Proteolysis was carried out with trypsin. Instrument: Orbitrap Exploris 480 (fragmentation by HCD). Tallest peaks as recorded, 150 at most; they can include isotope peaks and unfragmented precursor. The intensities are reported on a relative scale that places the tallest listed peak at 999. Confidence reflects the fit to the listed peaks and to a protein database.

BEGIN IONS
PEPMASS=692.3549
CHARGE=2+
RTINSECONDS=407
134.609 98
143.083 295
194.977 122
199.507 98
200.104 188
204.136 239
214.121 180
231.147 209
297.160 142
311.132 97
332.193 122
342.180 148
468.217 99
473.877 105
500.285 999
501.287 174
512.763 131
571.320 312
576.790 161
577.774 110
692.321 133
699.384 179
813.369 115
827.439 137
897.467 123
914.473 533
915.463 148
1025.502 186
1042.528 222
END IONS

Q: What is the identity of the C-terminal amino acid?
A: Lysine, symbol K.

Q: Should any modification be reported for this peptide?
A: No reportable modification.

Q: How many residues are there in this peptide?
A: Peptide length = 14 residues.

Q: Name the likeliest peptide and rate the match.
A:
1. AAAQQSQQAPAQGK (0.99)

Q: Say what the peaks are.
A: b2 (143.08), int AQ (200.10), y2 (204.14), b3 (214.12), y3 (332.19), b4 (342.18), y5 (500.29), y5+i (501.29), y10-H2O^2 (512.76), y6 (571.32), y11-H2O^2 (576.79), y7 (699.38), y8 (827.44), y9 (914.47), y10-NH3 (1025.50), y10 (1042.53)